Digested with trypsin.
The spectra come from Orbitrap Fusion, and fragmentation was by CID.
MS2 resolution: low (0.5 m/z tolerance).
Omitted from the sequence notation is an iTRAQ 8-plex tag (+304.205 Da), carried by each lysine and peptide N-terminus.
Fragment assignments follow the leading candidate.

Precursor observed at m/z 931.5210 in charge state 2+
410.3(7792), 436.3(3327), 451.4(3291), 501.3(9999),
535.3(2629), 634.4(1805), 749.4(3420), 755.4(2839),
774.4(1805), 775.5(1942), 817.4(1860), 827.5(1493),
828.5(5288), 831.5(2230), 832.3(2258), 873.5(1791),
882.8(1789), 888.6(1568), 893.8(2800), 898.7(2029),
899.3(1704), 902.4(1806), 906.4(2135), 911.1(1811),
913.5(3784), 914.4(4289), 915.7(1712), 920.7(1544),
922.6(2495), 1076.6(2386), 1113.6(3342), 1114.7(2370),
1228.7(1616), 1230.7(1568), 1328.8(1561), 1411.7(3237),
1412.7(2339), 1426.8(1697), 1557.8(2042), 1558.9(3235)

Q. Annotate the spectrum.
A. y1 +K at 451.4; y7 at 1113.6; y8 +D at 1228.7; y10 +VV at 1426.8; b1 +M at 436.3; b2 +V at 535.3; b3 +V at 634.4; b4 +D at 749.4; b10 at 1411.7; y4-H2O at 774.4; y4-NH3 at 775.5; prec-H2O 2+ at 922.6; y7 isotope at 1114.7; b10 isotope at 1412.7

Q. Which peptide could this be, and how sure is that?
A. {"MVVDSAYEVIK": "95%"}

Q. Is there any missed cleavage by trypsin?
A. Missed cleavages: none.

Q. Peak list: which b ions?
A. b1, b2, b3, b4 and b10.

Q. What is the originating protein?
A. L-lactate dehydrogenase B chain (Ldhb, P42123), residues 234 to 244.